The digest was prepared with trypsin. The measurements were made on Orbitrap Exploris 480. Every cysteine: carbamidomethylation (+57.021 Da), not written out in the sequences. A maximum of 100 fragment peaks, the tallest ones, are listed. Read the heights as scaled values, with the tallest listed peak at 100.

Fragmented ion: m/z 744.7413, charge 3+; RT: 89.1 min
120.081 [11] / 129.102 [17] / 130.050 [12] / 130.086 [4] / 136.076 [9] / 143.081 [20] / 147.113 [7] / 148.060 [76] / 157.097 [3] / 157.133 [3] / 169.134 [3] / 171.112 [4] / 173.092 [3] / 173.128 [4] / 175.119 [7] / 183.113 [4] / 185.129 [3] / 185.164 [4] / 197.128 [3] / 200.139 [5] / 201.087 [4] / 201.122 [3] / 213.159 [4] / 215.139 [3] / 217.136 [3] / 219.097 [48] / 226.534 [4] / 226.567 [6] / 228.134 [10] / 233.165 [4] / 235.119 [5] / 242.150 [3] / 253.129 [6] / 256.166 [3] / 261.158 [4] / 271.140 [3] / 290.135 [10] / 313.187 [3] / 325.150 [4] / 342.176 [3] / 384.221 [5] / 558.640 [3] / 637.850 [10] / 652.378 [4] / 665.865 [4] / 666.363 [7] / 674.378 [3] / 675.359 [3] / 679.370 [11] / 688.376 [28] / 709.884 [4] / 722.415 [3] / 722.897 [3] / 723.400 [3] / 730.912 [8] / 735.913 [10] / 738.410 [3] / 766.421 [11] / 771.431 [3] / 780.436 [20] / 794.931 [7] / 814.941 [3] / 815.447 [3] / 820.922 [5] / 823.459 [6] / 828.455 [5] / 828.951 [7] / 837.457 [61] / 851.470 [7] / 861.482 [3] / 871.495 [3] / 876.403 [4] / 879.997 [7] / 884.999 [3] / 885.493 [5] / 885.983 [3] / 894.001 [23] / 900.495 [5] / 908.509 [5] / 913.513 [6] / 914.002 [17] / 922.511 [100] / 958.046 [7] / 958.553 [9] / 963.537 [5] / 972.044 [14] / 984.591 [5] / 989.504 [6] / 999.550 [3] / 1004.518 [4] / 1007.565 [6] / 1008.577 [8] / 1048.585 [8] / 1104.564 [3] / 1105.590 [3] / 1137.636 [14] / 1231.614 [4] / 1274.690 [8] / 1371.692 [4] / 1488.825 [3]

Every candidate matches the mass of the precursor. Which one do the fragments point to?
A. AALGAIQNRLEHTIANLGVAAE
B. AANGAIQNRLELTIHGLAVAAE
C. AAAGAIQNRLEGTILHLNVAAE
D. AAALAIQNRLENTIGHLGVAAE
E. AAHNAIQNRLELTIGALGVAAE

Answer: A

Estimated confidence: 0.99
Assignments: 129.102 -> int GV-CO | 130.050 -> y(1)-H2O | 143.081 -> b(2) | 148.060 -> y(1) | 157.097 -> int GV | 157.133 -> int AL-CO | 171.112 -> int LG | 185.129 -> int AL | 197.128 -> int TI-H2O | 200.139 -> int NL-CO | 201.087 -> y(2)-H2O | 215.139 -> int TI | 219.097 -> y(2) | 228.134 -> int NL | 242.150 -> int IQ | 256.166 -> b(3) | 290.135 -> y(3) | 313.187 -> b(4) | 384.221 -> b(5) | 637.850 -> b(12)++ | 679.370 -> b(13)-H2O++ | 688.376 -> b(13)++ | 735.913 -> b(14)-H2O++ | 771.431 -> b(15)-H2O++ | 780.436 -> b(15)++ | 828.455 -> b(16)-H2O++ | 828.951 -> b(16)-NH3++ | 837.457 -> b(16)++ | 884.999 -> b(17)-H2O++ | 885.493 -> b(17)-NH3++ | 894.001 -> b(17)++ | 913.513 -> b(18)-H2O++ | 914.002 -> b(18)-NH3++ | 922.511 -> b(18)++ | 963.537 -> b(19)-NH3++ | 972.044 -> b(19)++ | 1007.565 -> b(20)++ | 1137.636 -> b(11) | 1274.690 -> b(12) | 1488.825 -> b(14)